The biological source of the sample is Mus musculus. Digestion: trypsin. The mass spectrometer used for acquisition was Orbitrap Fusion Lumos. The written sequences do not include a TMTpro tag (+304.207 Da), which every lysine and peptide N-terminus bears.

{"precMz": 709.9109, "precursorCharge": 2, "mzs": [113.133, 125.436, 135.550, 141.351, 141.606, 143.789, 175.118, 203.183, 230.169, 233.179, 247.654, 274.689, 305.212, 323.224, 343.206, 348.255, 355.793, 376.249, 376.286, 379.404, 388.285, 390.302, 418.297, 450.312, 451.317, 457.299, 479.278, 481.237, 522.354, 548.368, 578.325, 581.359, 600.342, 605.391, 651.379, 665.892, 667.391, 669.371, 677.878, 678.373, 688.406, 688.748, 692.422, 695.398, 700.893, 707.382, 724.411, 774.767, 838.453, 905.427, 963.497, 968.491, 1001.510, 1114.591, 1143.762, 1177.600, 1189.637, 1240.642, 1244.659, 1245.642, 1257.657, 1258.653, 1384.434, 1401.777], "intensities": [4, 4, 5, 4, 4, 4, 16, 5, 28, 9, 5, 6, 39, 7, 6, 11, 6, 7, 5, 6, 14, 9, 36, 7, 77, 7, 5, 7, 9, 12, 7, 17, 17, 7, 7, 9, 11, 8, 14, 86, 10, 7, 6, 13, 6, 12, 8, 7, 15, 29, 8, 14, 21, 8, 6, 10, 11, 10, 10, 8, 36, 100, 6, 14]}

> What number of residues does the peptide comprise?
7 residues in total.

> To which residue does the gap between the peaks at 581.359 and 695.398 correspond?
Observed 114.039, residue mass 114.043, matched to asparagine (N).

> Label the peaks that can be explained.
451.317 -> y(1) +K, 667.391 -> y(3) +SE, 724.411 -> y(4) +G, 838.453 -> y(5) +N, 1001.510 -> y(6) +Y, 418.297 -> b(1) +L, 581.359 -> b(2) +Y, 695.398 -> b(3) +N, 968.491 -> b(6) +GSE, 707.382 -> y(4)-NH3, 678.373 -> b(3)-NH3, 390.302 -> a(1), 700.893 -> p-H2O++, 305.212 -> tag ion

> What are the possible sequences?
  LYNGSEK - fairly high